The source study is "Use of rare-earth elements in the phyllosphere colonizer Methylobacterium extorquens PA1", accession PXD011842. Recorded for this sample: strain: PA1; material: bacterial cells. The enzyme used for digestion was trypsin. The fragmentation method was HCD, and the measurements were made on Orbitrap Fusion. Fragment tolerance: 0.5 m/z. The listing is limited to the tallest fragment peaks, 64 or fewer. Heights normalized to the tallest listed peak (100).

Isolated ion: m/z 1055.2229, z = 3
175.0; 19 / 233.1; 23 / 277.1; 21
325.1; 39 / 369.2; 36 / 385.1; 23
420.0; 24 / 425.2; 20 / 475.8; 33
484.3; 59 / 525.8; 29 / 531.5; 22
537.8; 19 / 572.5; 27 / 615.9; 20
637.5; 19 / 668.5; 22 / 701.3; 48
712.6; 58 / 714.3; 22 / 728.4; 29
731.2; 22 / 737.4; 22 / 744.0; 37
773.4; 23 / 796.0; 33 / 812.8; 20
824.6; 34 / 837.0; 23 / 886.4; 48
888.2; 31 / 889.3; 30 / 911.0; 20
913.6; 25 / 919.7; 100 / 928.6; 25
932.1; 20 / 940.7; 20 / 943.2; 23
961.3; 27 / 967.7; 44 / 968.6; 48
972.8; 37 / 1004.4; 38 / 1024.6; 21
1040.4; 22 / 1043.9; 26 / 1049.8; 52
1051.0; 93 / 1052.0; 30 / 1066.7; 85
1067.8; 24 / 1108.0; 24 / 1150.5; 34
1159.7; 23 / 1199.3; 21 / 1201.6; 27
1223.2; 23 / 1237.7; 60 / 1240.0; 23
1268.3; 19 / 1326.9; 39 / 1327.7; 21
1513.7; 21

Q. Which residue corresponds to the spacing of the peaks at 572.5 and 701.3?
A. The peaks are 128.8 apart, matching glutamate (E) with residue mass 129.0.

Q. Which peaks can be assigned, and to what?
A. 175.0 [y_1 +R]; 425.2 [y_3 +YS]; 572.5 [y_4 +F]; 701.3 [y_5 +E]; 913.6 [y_7 +VI]; 1237.7 [y_10 +PNL]; 1513.7 [y_12 +M[Oxidation]E]; 919.7 [y_15^2 +PVQ]; 1049.8 [y_17^2 +PY]; 737.4 [b_7]; 369.2 [b_7^2]; 420.0 [b_8^2 +T]; 967.7 [b_9 +E]; 484.3 [b_9^2]; 1066.7 [b_10 +V]; 1326.9 [b_12 +PY]; 712.6 [b_13^2 +P]; 1223.2 [b_22-H2O^2]; 1067.8 [b_10 iso1]; 1327.7 [b_12 iso1]

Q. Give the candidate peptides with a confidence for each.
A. VTRIPGLTEVPYPVQM[Oxidation]EPNLVIEFYSR
Match confidence: confident, 99%
Next best: n/a

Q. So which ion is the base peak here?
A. m/z 919.7 is assigned as y_15^2, that is, the last 15 residues (PVQMEPNLVIEFYSR), charge 2+.

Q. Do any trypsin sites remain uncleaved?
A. No cut occurred after R3, so the count is 1.